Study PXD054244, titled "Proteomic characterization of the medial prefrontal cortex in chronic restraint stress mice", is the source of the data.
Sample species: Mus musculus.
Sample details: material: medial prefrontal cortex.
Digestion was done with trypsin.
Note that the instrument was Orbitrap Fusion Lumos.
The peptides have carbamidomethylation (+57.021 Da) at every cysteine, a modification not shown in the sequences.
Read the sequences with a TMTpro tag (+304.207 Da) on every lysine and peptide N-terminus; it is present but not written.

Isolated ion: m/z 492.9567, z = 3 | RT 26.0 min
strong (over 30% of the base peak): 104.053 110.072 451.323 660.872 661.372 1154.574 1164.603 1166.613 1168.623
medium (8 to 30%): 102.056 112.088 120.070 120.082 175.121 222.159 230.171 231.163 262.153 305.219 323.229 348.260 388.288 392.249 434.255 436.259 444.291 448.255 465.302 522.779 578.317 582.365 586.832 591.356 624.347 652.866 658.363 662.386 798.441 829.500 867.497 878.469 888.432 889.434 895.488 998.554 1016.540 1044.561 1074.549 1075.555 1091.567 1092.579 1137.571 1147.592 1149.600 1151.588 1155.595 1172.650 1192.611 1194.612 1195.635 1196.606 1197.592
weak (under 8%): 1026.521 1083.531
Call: RFASEMK [fairly high]
Modified residues: only the fixed ones | Molecular formula: C53[13C]14H111N13[15N]4O17S | Theoretical neutral mass: 1475.8416 Da | Share of listed intensity explained: 19% | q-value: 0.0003 | Species: Mus musculus | Measured neutral mass: 1475.848 Da | Residues whose order the peaks leave open: F2-A3, S4-E5
What each peak is: 451.323 = y1, 582.365 = y2, 798.441 = y4, 1016.540 = y6, 231.163 = b1(2+), 448.255 = b5(2+), 591.356 = b2-17, 878.469 = b5-17, 102.056 = immonium E, 104.053 = immonium M, 112.088 = immonium R-17, 120.082 = immonium F, 305.219 = tag ion